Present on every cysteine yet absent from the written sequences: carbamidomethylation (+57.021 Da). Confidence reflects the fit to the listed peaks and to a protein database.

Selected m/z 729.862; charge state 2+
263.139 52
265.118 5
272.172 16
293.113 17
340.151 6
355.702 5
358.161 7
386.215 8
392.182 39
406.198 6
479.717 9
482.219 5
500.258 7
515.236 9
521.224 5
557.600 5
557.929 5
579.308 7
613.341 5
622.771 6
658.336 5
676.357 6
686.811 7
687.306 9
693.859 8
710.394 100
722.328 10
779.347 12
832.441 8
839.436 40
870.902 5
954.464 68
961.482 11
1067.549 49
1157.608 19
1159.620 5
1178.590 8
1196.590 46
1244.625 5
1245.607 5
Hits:
1. VYELDEPLNNPR, probability 0.99
Bond coverage: 9 of 11
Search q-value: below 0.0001
From protein: DUF1015 domain-containing protein (MXAN_4133, Q1D4W5)
Species: Myxococcus xanthus
Fragment matches: 263.14 is b2 | 265.12 is internal YE-CO | 272.17 is y2 | 293.11 is internal YE | 340.15 is internal ELD-H2O | 355.70 is y6^2 | 358.16 is internal ELD | 386.22 is y3 | 392.18 is b3 | 406.20 is internal YEL | 500.26 is y4 | 521.22 is internal YELD | 613.34 is y5 | 710.39 is y6 | 839.44 is y7 | 954.46 is y8 | 1067.55 is y9 | 1178.59 is y10-H2O | 1196.59 is y10

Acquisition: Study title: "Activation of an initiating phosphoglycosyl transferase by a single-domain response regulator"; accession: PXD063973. Taxonomy: Myxococcus xanthus DK 1622. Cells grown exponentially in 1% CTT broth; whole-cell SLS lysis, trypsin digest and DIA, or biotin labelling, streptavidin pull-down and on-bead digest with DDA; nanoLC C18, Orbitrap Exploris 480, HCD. The sample was digested using trypsin. Mass spectrometer: Orbitrap Exploris 480. Fragmentation method: HCD.